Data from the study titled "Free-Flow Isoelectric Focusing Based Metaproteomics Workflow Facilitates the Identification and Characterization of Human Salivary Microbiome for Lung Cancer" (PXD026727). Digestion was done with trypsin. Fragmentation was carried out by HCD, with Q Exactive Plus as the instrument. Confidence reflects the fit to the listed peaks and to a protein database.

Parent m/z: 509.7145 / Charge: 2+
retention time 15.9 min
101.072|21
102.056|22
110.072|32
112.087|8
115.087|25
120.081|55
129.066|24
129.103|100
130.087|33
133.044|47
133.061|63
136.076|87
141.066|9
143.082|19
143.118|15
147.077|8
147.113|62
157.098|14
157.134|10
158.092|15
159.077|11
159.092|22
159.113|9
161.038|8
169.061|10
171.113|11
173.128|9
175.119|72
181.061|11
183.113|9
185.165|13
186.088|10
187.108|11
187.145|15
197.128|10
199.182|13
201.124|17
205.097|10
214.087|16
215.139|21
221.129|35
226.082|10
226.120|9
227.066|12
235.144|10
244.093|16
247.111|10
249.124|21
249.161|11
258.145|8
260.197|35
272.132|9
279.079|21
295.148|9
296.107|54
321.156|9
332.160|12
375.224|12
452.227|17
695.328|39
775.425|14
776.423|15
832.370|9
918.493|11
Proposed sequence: C(+57.02)YGWYNR [confident, 98%]
Elemental formula: C46H59N13O12S; Theoretical neutral mass: 1017.4127 Da; Share of listed intensity explained: 27%; Precursor neutral mass: 1017.414 Da; Residues the ladder does not order: C1-Y2, G3-W4, Y5-N6
Matched peaks:
* 175.12 = y(1)
* 452.23 = y(3)
* 695.33 = y(5)
* 158.09 = y(1)-17
* 272.13 = y(2)-17
* 133.04 = a(1)
* 296.11 = a(2)
* 112.09 = imm R-17
* 136.08 = imm Y
* 159.09 = imm W